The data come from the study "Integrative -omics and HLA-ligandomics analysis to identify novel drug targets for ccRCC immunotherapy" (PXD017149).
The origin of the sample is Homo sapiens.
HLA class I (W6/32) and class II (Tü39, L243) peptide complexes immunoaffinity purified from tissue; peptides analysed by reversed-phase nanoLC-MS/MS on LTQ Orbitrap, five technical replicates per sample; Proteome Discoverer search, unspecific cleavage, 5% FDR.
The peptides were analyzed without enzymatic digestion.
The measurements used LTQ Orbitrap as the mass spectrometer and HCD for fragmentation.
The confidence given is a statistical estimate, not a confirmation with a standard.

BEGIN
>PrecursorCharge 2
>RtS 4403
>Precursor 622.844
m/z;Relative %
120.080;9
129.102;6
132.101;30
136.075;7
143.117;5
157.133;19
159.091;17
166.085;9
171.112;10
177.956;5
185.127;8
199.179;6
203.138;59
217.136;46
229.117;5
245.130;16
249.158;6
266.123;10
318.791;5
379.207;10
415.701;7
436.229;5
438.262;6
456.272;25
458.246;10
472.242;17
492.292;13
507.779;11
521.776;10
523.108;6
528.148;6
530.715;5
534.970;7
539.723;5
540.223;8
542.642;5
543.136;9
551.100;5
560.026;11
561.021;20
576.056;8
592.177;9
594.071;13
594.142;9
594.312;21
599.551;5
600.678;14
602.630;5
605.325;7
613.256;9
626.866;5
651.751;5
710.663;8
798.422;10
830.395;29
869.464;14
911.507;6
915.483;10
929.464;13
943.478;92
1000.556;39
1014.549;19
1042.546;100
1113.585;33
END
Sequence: MIWDRGALVAI, 99%
Mods: none
Elemental formula: C57H93N15O14S
Bond coverage: 5 of 10
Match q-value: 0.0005
Protein: Thiopurine S-methyltransferase (TPMT, P51580)
Residues: 148-158
Protein's organism: Homo sapiens
Fragment annotation:
132.101: y1
143.117: int. VA-CO
159.091: immonium W
171.112: int. VA
185.127: y2-H2O
203.138: y2
217.136: a2
245.130: b2
415.701: b7^2+
472.242: b8^2+
521.776: b9^2+
830.395: b7
915.483: a8
943.478: b8
1000.556: y9
1014.549: a9
1042.546: b9
1113.585: b10